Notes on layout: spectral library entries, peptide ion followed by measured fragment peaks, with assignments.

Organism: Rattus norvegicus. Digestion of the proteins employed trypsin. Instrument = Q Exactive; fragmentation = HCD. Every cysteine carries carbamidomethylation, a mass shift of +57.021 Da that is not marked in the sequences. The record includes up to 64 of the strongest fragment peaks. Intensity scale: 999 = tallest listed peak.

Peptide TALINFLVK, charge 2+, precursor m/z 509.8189
m=145.097;h=999[a2] m=147.113;h=169[y1] m=157.134;h=127
m=159.112;h=112 m=173.092;h=558[b2] m=173.129;h=66
m=175.119;h=179 m=183.149;h=122 m=199.181;h=206
m=202.759;h=73 m=208.320;h=66 m=211.145;h=132
m=212.648;h=95 m=212.667;h=68 m=228.135;h=121[internal IN]
m=234.331;h=61 m=245.135;h=68 m=246.182;h=133[y2]
m=251.151;h=77 m=261.162;h=72[internal FL] m=286.177;h=137[b3]
m=300.802;h=120 m=375.203;h=231[internal INF] m=457.252;h=263
m=474.270;h=82[internal NFLV] m=506.330;h=85[y4] m=601.371;h=77
m=620.375;h=277[y5] m=733.457;h=323[y6] m=846.545;h=289[y7]
Reliability: secure

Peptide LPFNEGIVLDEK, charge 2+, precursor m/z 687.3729
m=143.118;h=114 m=147.113;h=499[y1] m=155.081;h=119
m=171.113;h=143 m=171.149;h=111 m=173.128;h=999
m=175.119;h=285 m=183.113;h=106 m=183.149;h=300[a2]
m=185.129;h=102 m=187.144;h=172 m=191.118;h=206
m=199.108;h=171 m=199.181;h=129 m=201.124;h=405
m=203.118;h=177 m=211.144;h=335[b2] m=215.139;h=197
m=217.134;h=494 m=219.113;h=105 m=227.104;h=210
m=228.135;h=135 m=229.119;h=111 m=231.114;h=120
m=240.133;h=137 m=244.165;h=117 m=245.129;h=305
m=258.145;h=397[y2-H2O] m=262.142;h=165 m=267.116;h=271
m=276.155;h=386[y2] m=295.110;h=169 m=300.794;h=178
m=314.172;h=111 m=320.090;h=145 m=359.169;h=143[internal PFN]
m=366.149;h=111 m=391.181;h=258[y3] m=488.214;h=117[internal PFNE]
m=504.267;h=295[y4] m=508.275;h=164 m=520.253;h=118
m=603.334;h=296[y5] m=630.825;h=183[y11 2+] m=641.289;h=145[b6-NH3]
m=658.317;h=146[b6] m=707.370;h=107 m=771.395;h=107[b7]
m=773.435;h=463[y7] m=854.450;h=138 m=871.437;h=104
m=872.471;h=133 m=902.477;h=229[y8] m=905.443;h=147
m=933.440;h=152 m=969.462;h=115 m=987.514;h=220
m=1016.523;h=438[y9] m=1026.494;h=294 m=1027.484;h=177
m=1060.601;h=122 m=1109.523;h=191 m=1163.586;h=445[y10]
m=1173.523;h=236
Reliability: secure

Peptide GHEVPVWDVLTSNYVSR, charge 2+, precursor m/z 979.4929
m=147.113;h=40 m=151.123;h=23 m=159.092;h=23[W immonium]
m=166.061;h=26 m=167.093;h=48[a2] m=169.134;h=26[internal VP-CO]
m=170.635;h=23 m=170.748;h=21 m=175.119;h=57[y1]
m=178.062;h=71 m=178.288;h=21 m=183.149;h=26
m=186.088;h=49 m=195.088;h=489[b2] m=197.130;h=28[internal VP]
m=199.181;h=27 m=201.123;h=47 m=242.112;h=25
m=261.158;h=19 m=262.152;h=24[y2] m=286.141;h=44
m=295.108;h=22 m=296.137;h=33[a3] m=300.810;h=55
m=306.122;h=98[b3-H2O] m=324.130;h=999[b3] m=325.847;h=20
m=366.174;h=21[internal HEV] m=375.433;h=25 m=388.164;h=27
m=394.172;h=38 m=395.203;h=100[a4] m=403.055;h=22
m=405.190;h=24[b4-H2O] m=418.204;h=23 m=423.199;h=432[b4]
m=561.534;h=27 m=619.326;h=31[b6] m=646.398;h=22
m=725.358;h=26[y6] m=826.409;h=43[y7] m=828.688;h=22
m=939.478;h=59[y8] m=940.505;h=29 m=947.500;h=24
m=951.480;h=26 m=961.472;h=32 m=1038.545;h=92[y9]
m=1039.562;h=50 m=1153.583;h=64[y10] m=1232.622;h=32
m=1233.591;h=32 m=1273.684;h=23 m=1339.671;h=119[y11]
m=1438.709;h=30[y12] m=1439.733;h=38 m=1519.780;h=27
m=1535.783;h=891[y13] m=1634.832;h=60[y14] m=1763.870;h=46[y15]
m=1764.876;h=72[y15 isotope]
Reliability: secure

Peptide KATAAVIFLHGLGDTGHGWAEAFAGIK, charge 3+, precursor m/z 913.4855
m=147.113;h=834[y1] m=155.119;h=306 m=169.134;h=383
m=173.092;h=234[internal AT] m=173.129;h=487 m=175.119;h=665
m=185.165;h=315[internal VI-CO] m=197.128;h=283 m=199.071;h=202
m=200.140;h=398[b2] m=201.124;h=398 m=213.159;h=341[internal VI]
m=226.119;h=438 m=244.165;h=254 m=246.155;h=396
m=274.424;h=228 m=300.773;h=233 m=300.808;h=889
m=315.166;h=337[internal ATAA] m=317.219;h=424[y3] m=325.185;h=261
m=359.240;h=306 m=388.256;h=303[y4] m=419.904;h=324
m=443.263;h=383[b5] m=542.326;h=642[b6] m=606.372;h=328[y6]
m=655.414;h=498[b7] m=735.385;h=284 m=802.483;h=289[b8]
m=806.437;h=454[y8] m=915.563;h=331[b9] m=954.478;h=485
m=992.509;h=393[y9] m=1003.492;h=250 m=1040.508;h=327
m=1041.500;h=401 m=1042.510;h=493[y20 2+] m=1049.538;h=999[y10]
m=1051.560;h=485 m=1052.580;h=357 m=1067.580;h=292
m=1099.068;h=402[y21 2+] m=1169.575;h=320[y11-NH3] m=1184.614;h=328
m=1187.521;h=258 m=1243.614;h=367[y12] m=1299.618;h=393
m=1316.605;h=346 m=1344.650;h=426[y13] m=1516.701;h=415[y15]
m=1686.810;h=472[y17]
Reliability: secure